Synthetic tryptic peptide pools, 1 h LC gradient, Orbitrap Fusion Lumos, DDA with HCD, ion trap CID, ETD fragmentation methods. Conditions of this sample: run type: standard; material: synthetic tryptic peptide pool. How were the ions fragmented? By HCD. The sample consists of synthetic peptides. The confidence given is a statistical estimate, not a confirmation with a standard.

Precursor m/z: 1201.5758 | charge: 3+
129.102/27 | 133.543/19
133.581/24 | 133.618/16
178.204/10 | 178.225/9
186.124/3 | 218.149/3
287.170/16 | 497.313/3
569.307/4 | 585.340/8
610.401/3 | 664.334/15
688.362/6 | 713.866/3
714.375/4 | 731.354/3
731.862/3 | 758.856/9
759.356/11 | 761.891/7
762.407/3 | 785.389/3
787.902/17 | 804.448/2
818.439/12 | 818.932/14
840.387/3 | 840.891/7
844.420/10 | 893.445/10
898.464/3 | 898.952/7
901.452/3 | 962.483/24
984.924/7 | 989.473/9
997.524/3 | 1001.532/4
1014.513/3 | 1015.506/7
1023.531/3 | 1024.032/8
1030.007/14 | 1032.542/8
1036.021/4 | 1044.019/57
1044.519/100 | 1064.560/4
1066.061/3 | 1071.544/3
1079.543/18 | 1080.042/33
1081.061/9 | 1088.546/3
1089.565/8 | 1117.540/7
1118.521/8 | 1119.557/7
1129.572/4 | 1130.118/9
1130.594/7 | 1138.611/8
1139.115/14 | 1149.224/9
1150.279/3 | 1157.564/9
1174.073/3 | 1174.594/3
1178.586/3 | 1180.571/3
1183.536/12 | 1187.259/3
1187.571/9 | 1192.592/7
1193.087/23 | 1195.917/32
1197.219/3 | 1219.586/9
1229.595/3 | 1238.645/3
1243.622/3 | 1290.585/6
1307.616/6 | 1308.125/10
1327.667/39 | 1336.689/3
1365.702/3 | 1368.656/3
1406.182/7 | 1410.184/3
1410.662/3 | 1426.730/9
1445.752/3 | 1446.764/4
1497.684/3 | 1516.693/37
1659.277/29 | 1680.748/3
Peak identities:
m/z 218.149: y(2)
m/z 569.307: y(5)
m/z 785.389: y(7)
m/z 989.473: y(9)
m/z 1118.521: y(10)
m/z 1219.586: y(11)
m/z 1290.585: y(12)
m/z 1516.693: y(14)
m/z 758.856: y(14)^2
m/z 840.387: y(15)^2
m/z 287.170: b(3)
m/z 497.313: b(5)
m/z 610.401: b(6)
m/z 997.524: b(9)
m/z 1238.645: b(11)
m/z 688.362: b(12)^2
m/z 761.891: b(13)^2
m/z 818.439: b(14)^2
m/z 898.464: b(15)^2
m/z 962.483: b(16)^2
m/z 1044.019: b(17)^2
m/z 1192.592: b(20)^2
m/z 1307.616: b(22)^2
m/z 129.102: y(1)-H2O
m/z 1327.667: b(23)-NH3^2
m/z 1195.917: p-NH3^3
m/z 759.356: y(14)^2+i
m/z 818.932: b(14)^2+i
m/z 1044.519: b(17)^2+i
m/z 1308.125: b(22)^2+i
Possible peptides:
#1 TGKPLLEEEIQHFLC(cam)QYPEATEGFSEGFFAK [secure, 99%]
Precursor mass error: -0.5 ppm
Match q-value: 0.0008
Order not fixed by the main ion series: T1-K3, P4-L5, I10-Q11, P18-E19, G23-F24, S25-E26, G27-F29, A30-K31